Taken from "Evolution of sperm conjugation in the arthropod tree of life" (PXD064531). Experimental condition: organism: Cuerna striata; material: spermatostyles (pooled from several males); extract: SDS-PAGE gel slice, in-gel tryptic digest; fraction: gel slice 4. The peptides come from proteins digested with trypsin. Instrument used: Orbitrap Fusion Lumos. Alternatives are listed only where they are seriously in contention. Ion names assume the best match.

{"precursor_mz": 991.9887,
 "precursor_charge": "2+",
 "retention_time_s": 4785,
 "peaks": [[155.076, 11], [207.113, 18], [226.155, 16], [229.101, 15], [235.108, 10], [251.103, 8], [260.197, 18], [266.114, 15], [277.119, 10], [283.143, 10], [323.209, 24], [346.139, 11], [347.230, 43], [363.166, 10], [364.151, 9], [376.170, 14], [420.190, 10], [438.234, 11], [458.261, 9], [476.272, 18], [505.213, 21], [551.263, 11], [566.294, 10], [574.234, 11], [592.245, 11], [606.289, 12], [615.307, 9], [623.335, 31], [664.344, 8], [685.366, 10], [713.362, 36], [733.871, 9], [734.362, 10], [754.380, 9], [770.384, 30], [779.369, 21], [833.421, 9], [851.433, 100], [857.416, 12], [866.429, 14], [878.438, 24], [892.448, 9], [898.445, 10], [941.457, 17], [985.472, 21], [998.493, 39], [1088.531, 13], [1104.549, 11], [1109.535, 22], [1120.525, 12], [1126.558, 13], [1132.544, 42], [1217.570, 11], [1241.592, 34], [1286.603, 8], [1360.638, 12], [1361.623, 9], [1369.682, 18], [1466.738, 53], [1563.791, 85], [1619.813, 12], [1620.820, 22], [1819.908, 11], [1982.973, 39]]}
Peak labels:
mz,ion
260.197,y2
347.230,y3
476.272,y4
623.335,y5
754.380,y6
851.433,y7
998.493,y8
1126.558,y9
1241.592,y10
1369.682,y11
1466.738,y12
733.871,y12^2
1563.791,y13
1620.820,y14
1819.908,y16
235.108,b2
363.166,b3
420.190,b4
857.416,b8
985.472,b9
1132.544,b10
615.307,b11^2
1360.638,b12
458.261,y4-H2O
833.421,y7-H2O
1109.535,y9-NH3
866.429,y15-NH3^2
346.139,b3-NH3
207.113,a2
1104.549,a10
1982.973,parent
226.155,PK internal
229.101,PM internal
277.119,FE internal
283.143,QGP internal
323.209,PPK internal
364.151,FES internal
376.170,FPM internal
438.234,PPKD internal
505.213,PMFE internal
566.294,PPKDQ internal
592.245,PMFES internal
713.362,PPKDQF internal
Rank 1: YAQGPPKDQFPMFESLK
Confidence: 0.99
Competing matches: none in contention
Mods: none
Formula: C92H135N21O26S
Monoisotopic mass: 1981.9608 Da
Error: +1.0 ppm
Matched intensity: 78%
Stretches of unproven order: L16-K17